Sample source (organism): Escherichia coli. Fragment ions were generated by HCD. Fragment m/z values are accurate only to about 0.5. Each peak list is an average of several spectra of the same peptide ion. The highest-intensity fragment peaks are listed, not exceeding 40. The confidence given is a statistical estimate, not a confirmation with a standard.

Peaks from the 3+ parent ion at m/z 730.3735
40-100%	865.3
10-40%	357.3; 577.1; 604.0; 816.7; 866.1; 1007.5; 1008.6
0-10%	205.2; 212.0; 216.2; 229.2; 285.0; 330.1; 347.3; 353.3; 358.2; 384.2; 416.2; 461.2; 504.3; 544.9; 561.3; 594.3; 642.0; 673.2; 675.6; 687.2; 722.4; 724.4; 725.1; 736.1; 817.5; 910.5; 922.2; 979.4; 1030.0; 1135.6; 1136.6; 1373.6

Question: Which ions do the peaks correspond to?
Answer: a_2+ = 205.2, b_3-NH3+ = 330.1, b_3+ = 347.3, y_3+ = 357.3, y_3+ isotope = 358.2, b_4+ = 461.2, y_4+ = 504.3, y_5+ = 561.3, y_16+++ = 577.1, y_15++ = 816.7, y_16++ = 865.3, y_8+ = 910.5, y_17++ = 922.2, y_9+ = 1007.5, y_9+ isotope = 1008.6, y_10+ = 1135.6

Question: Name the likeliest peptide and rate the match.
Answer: MTNNPPSAQIKPGEYGFPLK [99%]

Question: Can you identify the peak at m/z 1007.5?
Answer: The ion observed at m/z 1007.5 is y_9+. It represents the last 9 residues (PGEYGFPLK), charge 1+.

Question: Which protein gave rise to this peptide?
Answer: Aldehyde dehydrogenase B (aldB, P37685), residues 1 to 20.

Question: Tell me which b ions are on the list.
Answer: b3 and b4.

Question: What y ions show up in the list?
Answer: y3, y4, y5, y8, y9, y10, y15, y16 and y17.